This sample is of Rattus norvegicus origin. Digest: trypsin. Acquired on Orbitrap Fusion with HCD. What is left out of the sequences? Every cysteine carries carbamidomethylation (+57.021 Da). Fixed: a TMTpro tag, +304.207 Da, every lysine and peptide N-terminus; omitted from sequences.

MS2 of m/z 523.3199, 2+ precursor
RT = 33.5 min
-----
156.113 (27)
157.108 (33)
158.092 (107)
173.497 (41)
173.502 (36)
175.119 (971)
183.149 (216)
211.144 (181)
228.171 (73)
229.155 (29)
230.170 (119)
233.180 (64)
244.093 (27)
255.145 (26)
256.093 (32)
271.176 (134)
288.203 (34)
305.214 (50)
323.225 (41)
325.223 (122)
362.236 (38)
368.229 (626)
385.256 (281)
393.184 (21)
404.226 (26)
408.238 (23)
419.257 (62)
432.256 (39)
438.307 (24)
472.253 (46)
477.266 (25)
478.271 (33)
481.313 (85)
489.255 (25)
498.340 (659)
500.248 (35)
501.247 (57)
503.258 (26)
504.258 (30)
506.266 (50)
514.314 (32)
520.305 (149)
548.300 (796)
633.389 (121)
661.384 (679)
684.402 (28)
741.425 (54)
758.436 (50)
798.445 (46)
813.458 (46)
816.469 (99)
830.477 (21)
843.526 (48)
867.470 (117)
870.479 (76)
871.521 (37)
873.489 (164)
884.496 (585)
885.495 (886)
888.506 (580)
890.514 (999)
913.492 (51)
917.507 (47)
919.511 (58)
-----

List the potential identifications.
GGELPLR
Certainty: 99%

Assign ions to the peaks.
y1-H2O: 157.108
y1-NH3: 158.092
y1: 175.119
int(LP-CO): 183.149
int(LP): 211.144
y2-NH3: 271.176
y2: 288.203
whole tag: 305.214
b1: 362.236
y3-NH3: 368.229
y3: 385.256
b2: 419.257
y4-NH3: 481.313
y4: 498.340
parent-H2O²⁺: 514.314
a3: 520.305
b3: 548.300
a4: 633.389
b4: 661.384
y6: 684.402
b5: 758.436
a6: 843.526
b6: 871.521

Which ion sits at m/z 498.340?
That's y4 at m/z 498.340, in other words the last 4 residues (LPLR), charge 1+.

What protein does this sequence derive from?
Type-1 angiotensin II receptor-associated protein (Agtrap, Q642A2), residues 114 to 120.

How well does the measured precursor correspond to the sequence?
The theoretical m/z is 523.3199, which gives an error of 0.0 ppm.